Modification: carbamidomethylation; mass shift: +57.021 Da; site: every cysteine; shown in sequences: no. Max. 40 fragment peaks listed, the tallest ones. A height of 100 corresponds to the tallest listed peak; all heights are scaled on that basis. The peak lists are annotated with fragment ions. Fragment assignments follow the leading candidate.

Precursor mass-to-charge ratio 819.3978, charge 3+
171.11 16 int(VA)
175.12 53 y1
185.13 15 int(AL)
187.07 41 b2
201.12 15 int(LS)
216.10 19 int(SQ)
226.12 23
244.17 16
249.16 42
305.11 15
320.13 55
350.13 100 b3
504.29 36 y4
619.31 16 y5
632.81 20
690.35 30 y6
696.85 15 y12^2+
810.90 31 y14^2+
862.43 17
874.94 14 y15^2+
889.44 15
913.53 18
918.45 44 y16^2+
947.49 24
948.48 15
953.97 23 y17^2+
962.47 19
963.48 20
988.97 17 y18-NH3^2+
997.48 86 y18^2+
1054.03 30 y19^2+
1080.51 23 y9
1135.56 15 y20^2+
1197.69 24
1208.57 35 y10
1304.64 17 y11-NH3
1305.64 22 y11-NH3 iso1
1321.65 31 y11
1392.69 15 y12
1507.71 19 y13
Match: GEYLSASQLDALQQM(+31.99)VADSNKR
Chance of being right: 90%
Modified residues: dioxidation on M15 | Elemental formula: C101H166N30O39S | Monoisotopic mass: 2455.1649 Da | Mass error: +2.7 ppm | Share of listed intensity explained: 71% | Bonds covered: 16 of 21 | Observed mass: 2455.172 Da | Order not shown by the fragments: G1-E2, Q14-V16, S19-K21

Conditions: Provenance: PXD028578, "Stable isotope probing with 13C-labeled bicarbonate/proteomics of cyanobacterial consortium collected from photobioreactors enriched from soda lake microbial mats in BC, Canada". Species: Phormidium sp. OSCR. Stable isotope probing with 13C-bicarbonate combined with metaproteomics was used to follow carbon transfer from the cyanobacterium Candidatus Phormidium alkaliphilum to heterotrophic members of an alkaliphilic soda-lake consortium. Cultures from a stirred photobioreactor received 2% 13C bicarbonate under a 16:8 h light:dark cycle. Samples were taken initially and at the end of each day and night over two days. Recorded for this sample: material: cell pellet; treatment: 13C-bicarbonate (2% 13C); setting: stirred photobioreactor, 16:8 h light:dark. Protease: trypsin. MS/MS on Q Exactive, fragmentation by HCD.